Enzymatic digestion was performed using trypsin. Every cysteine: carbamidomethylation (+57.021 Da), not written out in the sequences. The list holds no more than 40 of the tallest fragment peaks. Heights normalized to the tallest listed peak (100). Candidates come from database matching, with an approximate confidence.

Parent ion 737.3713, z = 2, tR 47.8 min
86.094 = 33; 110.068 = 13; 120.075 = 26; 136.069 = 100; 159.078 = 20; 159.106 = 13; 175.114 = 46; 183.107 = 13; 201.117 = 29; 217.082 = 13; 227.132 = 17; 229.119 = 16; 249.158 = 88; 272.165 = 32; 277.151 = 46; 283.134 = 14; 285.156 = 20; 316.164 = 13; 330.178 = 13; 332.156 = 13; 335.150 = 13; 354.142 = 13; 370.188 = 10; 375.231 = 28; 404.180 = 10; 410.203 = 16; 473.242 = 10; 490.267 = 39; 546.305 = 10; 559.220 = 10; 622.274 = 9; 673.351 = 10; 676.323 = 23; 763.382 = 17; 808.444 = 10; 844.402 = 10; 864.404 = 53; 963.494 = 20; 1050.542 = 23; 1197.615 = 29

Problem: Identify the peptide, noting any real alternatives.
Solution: YLFSVTSADDSLR (prob. 0.99)

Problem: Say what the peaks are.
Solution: {"249.158": "a2", "864.404": "y8", "277.151": "b2", "175.114": "y1", "490.267": "y4", "86.094": "L/I immonium", "1197.615": "y11", "375.231": "y3", "1050.542": "y10", "676.323": "y6", "159.078": "SA internal", "963.494": "y9", "763.382": "y7", "473.242": "y4-NH3"}

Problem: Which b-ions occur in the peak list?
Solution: b2.

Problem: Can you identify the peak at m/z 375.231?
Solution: The peak at m/z 375.231 is the ion y3, which here means the last 3 residues (SLR), charge 1+.

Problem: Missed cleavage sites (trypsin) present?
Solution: None.

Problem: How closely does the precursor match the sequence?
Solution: The computed m/z is 737.3646; the error is therefore +9.0 ppm.